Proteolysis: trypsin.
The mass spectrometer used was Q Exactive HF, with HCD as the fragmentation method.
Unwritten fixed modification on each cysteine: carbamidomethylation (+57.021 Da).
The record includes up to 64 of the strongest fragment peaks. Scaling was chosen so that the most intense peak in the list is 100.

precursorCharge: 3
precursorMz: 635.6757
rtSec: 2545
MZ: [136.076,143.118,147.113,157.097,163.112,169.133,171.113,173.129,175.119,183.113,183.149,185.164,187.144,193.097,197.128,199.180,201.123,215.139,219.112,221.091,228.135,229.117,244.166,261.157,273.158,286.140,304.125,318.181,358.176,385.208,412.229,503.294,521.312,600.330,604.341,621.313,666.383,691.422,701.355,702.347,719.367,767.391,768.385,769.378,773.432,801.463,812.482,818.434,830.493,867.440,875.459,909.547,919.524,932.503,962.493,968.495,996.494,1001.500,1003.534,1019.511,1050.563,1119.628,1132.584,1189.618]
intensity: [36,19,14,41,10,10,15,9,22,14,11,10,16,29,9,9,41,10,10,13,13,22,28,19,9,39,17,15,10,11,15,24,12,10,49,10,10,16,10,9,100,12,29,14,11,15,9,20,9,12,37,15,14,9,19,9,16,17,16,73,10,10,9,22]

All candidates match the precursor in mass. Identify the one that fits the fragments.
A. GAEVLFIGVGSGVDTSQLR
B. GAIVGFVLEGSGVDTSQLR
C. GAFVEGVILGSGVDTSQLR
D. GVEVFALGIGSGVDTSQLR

GVEVFALGIGSGVDTSQLR, option D. The matched b and y ions number 8 for A, 8 for B, 10 for C and 12 for D.

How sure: firm, 99%
Assigned peaks: 175.119 is y1, 503.294 is y4, 604.341 is y5, 719.367 is y6, 818.434 is y7, 875.459 is y8, 962.493 is y9, 1019.511 is y10, 1189.618 is y12, 157.097 is b2, 286.140 is b3, 385.208 is b4, 701.355 is y6-H2O, 702.347 is y6-NH3, 1001.500 is y10-H2O, 143.118 is internal LG-CO, 171.113 is internal LG, 201.123 is internal VE-CO, 219.112 is internal FA, 228.135 is internal GIG, 229.117 is internal VE, 318.181 is internal VFA